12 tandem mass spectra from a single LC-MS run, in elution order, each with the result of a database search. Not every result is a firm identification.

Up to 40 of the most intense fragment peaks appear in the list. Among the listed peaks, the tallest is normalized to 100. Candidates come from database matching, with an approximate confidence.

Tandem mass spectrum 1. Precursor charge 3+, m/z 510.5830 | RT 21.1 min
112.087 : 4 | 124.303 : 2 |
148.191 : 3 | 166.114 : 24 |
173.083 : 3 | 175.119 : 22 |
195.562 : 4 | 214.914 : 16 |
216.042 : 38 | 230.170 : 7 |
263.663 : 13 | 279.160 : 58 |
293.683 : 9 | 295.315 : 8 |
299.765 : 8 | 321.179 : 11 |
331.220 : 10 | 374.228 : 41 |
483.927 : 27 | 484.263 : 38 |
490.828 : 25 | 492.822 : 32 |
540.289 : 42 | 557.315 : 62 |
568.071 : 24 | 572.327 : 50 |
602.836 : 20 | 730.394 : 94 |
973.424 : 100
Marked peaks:
112.09 immonium R-NH3
166.11 y2++
175.12 y1
216.04 immonium Y(ph)
230.17 intact tag
279.16 y4++
331.22 y2
374.23 b2
540.29 y4-NH3
557.32 y4
572.33 b4
730.39 b6
973.42 b7
Peptide call: (+229.16)-GSPTSAY(+79.97)PERR
ID confidence: very likely
Theoretical neutral mass: 1528.7238 Da
Error: +2.2 ppm
Matched intensity: 69%
Bond coverage: 6 of 10
Precursor neutral mass: 1528.727 Da

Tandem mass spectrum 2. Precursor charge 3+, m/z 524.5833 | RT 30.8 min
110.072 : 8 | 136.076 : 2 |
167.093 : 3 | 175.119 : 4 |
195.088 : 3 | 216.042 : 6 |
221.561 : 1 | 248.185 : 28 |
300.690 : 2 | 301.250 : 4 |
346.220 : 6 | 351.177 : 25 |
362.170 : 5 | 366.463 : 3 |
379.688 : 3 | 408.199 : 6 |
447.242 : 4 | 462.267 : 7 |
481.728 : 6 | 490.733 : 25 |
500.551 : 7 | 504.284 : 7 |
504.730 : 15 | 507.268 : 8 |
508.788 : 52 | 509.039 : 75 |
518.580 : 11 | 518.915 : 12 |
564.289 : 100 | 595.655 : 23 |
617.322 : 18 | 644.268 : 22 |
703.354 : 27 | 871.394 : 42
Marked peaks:
110.07 immonium H
136.08 immonium Y
167.09 GH-CO internal
175.12 y1
195.09 GH internal
216.04 immonium Y(ph)
351.18 y6++
379.69 y7++
408.20 y8++
504.73 b7++
507.27 y4
518.58 precursor-H2O+++
518.92 precursor-H2O+++ iso1
564.29 y5
644.27 b3
871.39 b6
Peptide call: (+229.16)-NGY(+79.97)LGGHGFNAR
ID confidence: near certain
Theoretical neutral mass: 1570.7245 Da
Error: +2.3 ppm
Matched intensity: 47%
Bond coverage: 7 of 11
Precursor neutral mass: 1570.728 Da

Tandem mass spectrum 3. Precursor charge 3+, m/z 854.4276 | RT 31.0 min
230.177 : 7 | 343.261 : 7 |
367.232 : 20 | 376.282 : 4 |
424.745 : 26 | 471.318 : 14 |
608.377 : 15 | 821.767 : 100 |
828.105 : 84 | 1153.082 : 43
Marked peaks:
343.26 b1
367.23 y4++
376.28 y1
424.75 y5++
471.32 b2
608.38 b3
821.77 precursor-H3PO4+++
Peptide call: (+229.16)-LQHQQLY(+79.97)YSQDDSNRK(+229.16)
ID confidence: toss-up
Other possibilities: (+229.16)-LQHQQLYY(+79.97)SQDDSNRK(+229.16) (toss-up); (+229.16)-LQHQQLYYS(+79.97)QDDSNRK(+229.16) (long shot)
Precursor neutral mass: 2560.261 Da

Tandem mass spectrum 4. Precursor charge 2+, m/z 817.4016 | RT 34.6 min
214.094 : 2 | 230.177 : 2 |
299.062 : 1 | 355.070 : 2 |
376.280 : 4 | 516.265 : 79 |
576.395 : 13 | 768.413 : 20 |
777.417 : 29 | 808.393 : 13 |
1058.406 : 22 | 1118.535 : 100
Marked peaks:
376.28 y1
516.27 b4
576.40 y3
768.41 precursor-H3PO4++
808.39 precursor-H2O++
1058.41 b8
1118.54 y7
Peptide call: (+229.16)-GGGDPY(+79.97)SDLSK(+229.16)
ID confidence: very likely
Theoretical neutral mass: 1632.7802 Da
Error: +5.2 ppm
Matched intensity: 87%
Bond coverage: 3 of 10
Precursor neutral mass: 1632.789 Da

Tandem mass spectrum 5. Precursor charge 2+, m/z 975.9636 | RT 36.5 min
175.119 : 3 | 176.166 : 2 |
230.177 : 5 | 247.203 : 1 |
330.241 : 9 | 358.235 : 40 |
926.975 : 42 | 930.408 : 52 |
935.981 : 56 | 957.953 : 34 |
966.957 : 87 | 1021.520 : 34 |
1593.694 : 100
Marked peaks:
175.12 y1
926.98 precursor-H3PO4++
930.41 y8
966.96 precursor-H2O++
1021.52 b8
1593.69 y15
Peptide call: (+229.16)-QPSGSFSTPGSATY(+79.97)VR
ID confidence: toss-up
Precursor neutral mass: 1949.913 Da

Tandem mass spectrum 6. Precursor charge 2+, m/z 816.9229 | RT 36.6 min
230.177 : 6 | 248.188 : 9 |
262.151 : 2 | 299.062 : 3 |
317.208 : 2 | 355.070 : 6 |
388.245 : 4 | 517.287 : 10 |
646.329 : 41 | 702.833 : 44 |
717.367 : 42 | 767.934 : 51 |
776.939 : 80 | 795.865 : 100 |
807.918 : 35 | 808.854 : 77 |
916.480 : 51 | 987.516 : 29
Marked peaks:
317.21 b1
388.25 b2
517.29 b3
646.33 b4
717.37 b5
767.93 precursor-H3PO4++
807.92 precursor-H2O++
916.48 y5
987.52 y6
Peptide call: (+229.16)-SAEEAPLY(+79.97)SK(+229.16)
ID confidence: very likely
Theoretical neutral mass: 1631.8213 Da
Error: +6.1 ppm
Matched intensity: 45%
Bond coverage: 5 of 9
Precursor neutral mass: 1631.831 Da

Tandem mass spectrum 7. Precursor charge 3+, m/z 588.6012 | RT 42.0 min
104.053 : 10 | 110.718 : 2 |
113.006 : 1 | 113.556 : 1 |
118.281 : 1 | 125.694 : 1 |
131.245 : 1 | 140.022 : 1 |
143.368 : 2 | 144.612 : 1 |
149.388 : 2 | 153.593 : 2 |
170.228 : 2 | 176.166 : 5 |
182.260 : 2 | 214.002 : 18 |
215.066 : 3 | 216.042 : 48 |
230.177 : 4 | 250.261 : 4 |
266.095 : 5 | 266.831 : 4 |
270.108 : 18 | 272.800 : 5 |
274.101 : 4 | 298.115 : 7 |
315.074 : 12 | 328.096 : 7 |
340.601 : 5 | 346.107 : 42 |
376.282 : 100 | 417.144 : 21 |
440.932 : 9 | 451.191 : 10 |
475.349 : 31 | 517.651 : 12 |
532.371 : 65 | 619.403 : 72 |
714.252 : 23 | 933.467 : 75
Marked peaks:
104.05 immonium M
215.07 b2
216.04 immonium Y(ph)
315.07 AY(+79.97) internal
328.10 b3-H2O
346.11 b3
376.28 y1
417.14 b4
475.35 y2
532.37 y3
619.40 y4
714.25 b7-H2O
933.47 y6
Peptide call: (+42.01)-GDMANNSVAY(+79.97)SGVK(+229.16)
ID confidence: very likely
Other possibilities: (+42.01)-GDMANNS(+79.97)VAYSGVK(+229.16) (long shot)
Theoretical neutral mass: 1762.7800 Da
Error: +1.0 ppm
Matched intensity: 80%
Bond coverage: 8 of 13
Precursor neutral mass: 1762.782 Da

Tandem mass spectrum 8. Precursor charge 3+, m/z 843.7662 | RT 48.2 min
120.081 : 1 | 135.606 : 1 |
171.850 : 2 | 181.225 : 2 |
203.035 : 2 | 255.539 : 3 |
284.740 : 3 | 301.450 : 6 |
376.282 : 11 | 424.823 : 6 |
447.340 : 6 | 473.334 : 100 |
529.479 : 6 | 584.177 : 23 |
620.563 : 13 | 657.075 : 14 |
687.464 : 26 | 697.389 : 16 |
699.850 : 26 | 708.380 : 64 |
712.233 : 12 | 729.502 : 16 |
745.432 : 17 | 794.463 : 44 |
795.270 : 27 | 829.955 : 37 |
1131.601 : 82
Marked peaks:
120.08 immonium F
376.28 y1
473.33 y2
584.18 PENY(+79.97) internal
687.46 y4
697.39 b5
699.85 y9++
1131.60 b9
Peptide call: (+229.16)-QGPGQSLSFPENY(+79.97)QTLPK(+229.16)
ID confidence: very likely
Theoretical neutral mass: 2528.2718 Da
Error: +2.0 ppm
Matched intensity: 50%
Bond coverage: 5 of 17
Precursor neutral mass: 2528.277 Da

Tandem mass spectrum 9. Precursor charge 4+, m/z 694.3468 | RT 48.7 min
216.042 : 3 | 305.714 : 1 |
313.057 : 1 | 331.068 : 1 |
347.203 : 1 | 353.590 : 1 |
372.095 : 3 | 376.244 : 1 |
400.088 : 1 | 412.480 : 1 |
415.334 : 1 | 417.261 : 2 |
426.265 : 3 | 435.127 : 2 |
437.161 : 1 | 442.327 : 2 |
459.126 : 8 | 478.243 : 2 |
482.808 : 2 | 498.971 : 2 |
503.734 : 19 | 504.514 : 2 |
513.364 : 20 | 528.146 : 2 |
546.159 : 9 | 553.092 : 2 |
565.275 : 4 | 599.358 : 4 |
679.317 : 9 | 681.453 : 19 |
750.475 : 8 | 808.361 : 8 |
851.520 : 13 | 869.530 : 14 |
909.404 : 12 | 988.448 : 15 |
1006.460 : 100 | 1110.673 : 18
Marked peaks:
216.04 immonium Y(ph)
313.06 SY(+79.97)-H2O internal
331.07 SY(+79.97) internal
347.20 y3
372.10 Y(+79.97)Q internal
442.33 b2
459.13 SY(+79.97)Q internal
478.24 y4
503.73 y9++
513.36 b3
546.16 QSSY(+79.97) internal
565.28 y5
679.32 y6
681.45 b5
750.48 b6-H2O
808.36 y7
851.52 b7-H2O
869.53 b7
909.40 y8
988.45 y9-H2O
1006.46 y9
1110.67 b9
Peptide call: (+229.16)-VLAPASTLQSSY(+79.97)QIPTENSMTAR
ID confidence: likely
Other possibilities: (+229.16)-VLAPASTLQSS(+79.97)YQIPTENSMTAR (long shot)
Precursor neutral mass: 2773.358 Da

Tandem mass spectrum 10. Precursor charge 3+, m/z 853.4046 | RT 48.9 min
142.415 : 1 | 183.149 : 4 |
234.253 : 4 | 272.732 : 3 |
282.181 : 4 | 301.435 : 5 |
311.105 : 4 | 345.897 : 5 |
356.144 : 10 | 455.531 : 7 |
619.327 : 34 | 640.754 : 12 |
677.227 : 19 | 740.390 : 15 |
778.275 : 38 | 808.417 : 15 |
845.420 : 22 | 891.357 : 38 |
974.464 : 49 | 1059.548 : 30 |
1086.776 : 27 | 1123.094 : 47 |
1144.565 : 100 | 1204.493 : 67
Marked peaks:
282.18 PLA internal
356.14 PEE internal
619.33 b4
677.23 y5
778.28 y6
845.42 b6
891.36 y7
974.46 b7
1144.57 b9
1204.49 y10
Peptide call: (+229.16)-SNTSPEELGPLANQLTSDY(+79.97)GR
ID confidence: very likely
Theoretical neutral mass: 2557.1900 Da
Error: +0.8 ppm
Matched intensity: 68%
Bond coverage: 8 of 20
Precursor neutral mass: 2557.192 Da

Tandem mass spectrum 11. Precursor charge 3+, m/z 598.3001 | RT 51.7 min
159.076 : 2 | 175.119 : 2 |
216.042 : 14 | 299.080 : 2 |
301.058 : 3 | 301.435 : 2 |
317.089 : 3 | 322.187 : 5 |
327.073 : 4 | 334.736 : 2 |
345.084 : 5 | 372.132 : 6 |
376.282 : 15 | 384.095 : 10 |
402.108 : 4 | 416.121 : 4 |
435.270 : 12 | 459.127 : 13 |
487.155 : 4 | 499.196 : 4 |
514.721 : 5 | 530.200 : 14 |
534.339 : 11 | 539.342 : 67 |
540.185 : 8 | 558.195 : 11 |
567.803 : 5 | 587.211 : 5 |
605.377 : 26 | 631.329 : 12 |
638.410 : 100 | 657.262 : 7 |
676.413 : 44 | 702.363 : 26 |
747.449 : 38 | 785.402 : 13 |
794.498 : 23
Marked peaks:
175.12 y1
322.19 y2
416.12 AT(+79.97)Y internal
435.27 y3
487.16 AT(+79.97)YA internal
534.34 y4
605.38 y5
631.33 b4
676.41 y6
702.36 b5
747.45 y7
785.40 b6-H3PO4
Peptide call: (+229.16)-NEGTAT(+79.97)YAAAVLFR
ID confidence: toss-up
Other possibilities: (+229.16)-NEGTATY(+79.97)AAAVLFR (toss-up)
Precursor neutral mass: 1791.878 Da

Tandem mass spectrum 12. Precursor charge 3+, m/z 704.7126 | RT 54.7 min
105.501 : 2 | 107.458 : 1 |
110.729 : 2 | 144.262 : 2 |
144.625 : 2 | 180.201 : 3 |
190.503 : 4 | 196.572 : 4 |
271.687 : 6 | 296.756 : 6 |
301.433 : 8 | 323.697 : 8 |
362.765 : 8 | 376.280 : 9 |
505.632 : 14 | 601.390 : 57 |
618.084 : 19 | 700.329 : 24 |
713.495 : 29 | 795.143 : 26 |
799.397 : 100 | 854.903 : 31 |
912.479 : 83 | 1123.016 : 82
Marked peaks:
376.28 y1
601.39 y4
700.33 b3
799.40 b4
912.48 b5
Peptide call: (+229.16)-NIY(+79.97)VLQELDNPGAK(+229.16)
ID confidence: very likely
Theoretical neutral mass: 2111.1070 Da
Error: +4.3 ppm
Matched intensity: 51%
Bond coverage: 5 of 13
Precursor neutral mass: 2111.116 Da

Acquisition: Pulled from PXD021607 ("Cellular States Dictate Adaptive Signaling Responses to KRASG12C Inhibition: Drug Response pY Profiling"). Biological source: Homo sapiens. The sample: material: KRAS G12C lung cancer cell lines; genotype: KRAS G12C; extract: phosphotyrosine peptide enrichment (anti-pY-1000 and IMAC). Enzymatic digestion was performed using trypsin. Mass spectrometer: Q Exactive.